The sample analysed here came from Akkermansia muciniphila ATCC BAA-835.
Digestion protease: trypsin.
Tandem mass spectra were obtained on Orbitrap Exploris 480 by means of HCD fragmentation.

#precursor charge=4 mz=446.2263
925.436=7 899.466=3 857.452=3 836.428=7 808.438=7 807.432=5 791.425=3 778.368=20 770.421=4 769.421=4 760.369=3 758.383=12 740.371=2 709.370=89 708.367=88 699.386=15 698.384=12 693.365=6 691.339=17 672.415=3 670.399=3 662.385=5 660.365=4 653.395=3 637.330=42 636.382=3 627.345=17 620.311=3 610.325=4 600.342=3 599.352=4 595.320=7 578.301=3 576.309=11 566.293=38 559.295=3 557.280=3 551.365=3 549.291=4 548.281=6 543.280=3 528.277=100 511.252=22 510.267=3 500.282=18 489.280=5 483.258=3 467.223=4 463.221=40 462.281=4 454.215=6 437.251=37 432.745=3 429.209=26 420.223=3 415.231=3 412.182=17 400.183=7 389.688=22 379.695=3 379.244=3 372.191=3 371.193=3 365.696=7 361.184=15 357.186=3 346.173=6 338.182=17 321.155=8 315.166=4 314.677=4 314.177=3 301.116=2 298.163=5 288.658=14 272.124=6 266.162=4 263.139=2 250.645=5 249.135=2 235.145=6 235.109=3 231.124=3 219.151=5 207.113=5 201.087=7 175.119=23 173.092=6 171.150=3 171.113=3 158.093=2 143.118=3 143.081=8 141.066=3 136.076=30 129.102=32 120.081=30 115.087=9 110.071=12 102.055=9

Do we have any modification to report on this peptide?
No.

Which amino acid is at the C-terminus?
Arginine, written R.

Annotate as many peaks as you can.
175.119  y1
361.184  y3
489.280  y4
576.309  y5
288.658  y5^2
691.339  y6
346.173  y6^2
778.368  y7
389.688  y7^2
925.436  y8
463.221  y8^2
266.162  b2
379.244  b3
595.320  b5
298.163  b5^2
758.383  b6
379.695  b6^2
857.452  b7
158.093  y1-NH3
454.215  y8-H2O^2
249.135  b2-NH3
462.281  b4-H2O
740.371  b6-H2O
420.223  b7-H2O^2
467.223  internal HITD
102.055  imm E
110.071  imm H
120.081  imm F
136.076  imm Y

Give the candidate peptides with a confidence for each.
KHITDYVFSDSKGER
Est. probability: 99%
Lower-ranked matches: n/a
Probably co-isolated: KGENVVAAEVYR (3+, m/z 445.57): b3 315.166, y2 338.182, b4 429.209, y3 437.251, b5 528.277, y4 566.293, b6 627.345, y5 637.330, b7 698.384, y6 708.367, b8 769.421, y7 807.432